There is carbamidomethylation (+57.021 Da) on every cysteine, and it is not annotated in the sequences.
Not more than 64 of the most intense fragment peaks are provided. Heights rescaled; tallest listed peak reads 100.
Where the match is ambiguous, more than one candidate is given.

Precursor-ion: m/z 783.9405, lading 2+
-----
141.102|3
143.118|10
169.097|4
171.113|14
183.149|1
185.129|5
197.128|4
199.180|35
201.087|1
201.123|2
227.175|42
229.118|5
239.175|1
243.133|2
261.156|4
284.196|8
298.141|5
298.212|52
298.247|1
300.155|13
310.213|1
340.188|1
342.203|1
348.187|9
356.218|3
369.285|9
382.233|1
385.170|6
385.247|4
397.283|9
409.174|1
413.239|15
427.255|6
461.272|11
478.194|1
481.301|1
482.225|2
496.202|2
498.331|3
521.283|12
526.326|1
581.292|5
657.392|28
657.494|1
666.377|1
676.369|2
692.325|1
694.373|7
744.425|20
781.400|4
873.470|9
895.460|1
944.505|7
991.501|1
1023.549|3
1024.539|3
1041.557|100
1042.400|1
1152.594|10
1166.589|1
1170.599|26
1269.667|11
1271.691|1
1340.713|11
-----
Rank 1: IIAVEPAESPVLSGGK
Certainty: 99%
Mods: none
Intensity explained: 91%
Cleavages seen: 11 of 15
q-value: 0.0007
From protein: cysteine synthase (B9G79_10430, A0A1Z3N940)
Organism: Bdellovibrio bacteriovorus
Residues the ladder does not order: P10-V11, G14-K16
Explained peaks: 141.102 is int. PA-CO; 143.118 is int. AV-CO; 169.097 is int. PA; 171.113 is int. AV; 185.129 is int. IA; 197.128 is int. PV; 199.180 is a2; 201.087 is int. AE; 201.123 is int. LS; 227.175 is b2; 229.118 is int. VE; 261.156 is y3; 284.196 is int. IAV; 298.141 is int. EPA; 298.212 is b3; 300.155 is int. AVE; 310.213 is int. PVL; 348.187 is y4; 369.285 is a4; 385.170 is int. PAES; 397.283 is b4; 413.239 is int. IAVE; 461.272 is y5; 482.225 is int. PAESP; 498.331 is a5; 521.283 is y11++; 526.326 is b5; 581.292 is int. PAESPV; 657.392 is y7; 744.425 is y8; 873.470 is y9; 944.505 is y10; 1023.549 is y11-H2O; 1024.539 is y11-NH3; 1041.557 is y11; 1152.594 is y12-H2O; 1170.599 is y12; 1269.667 is y13; 1340.713 is y14

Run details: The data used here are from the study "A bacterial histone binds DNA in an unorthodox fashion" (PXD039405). The sample: organism: Bdellovibrio bacteriovorus; material: cells; extract: whole cell extract; method: Q Exactive, HCD, 120 min gradient. The proteins were cleaved with trypsin. The technique used to fragment the peptides was HCD.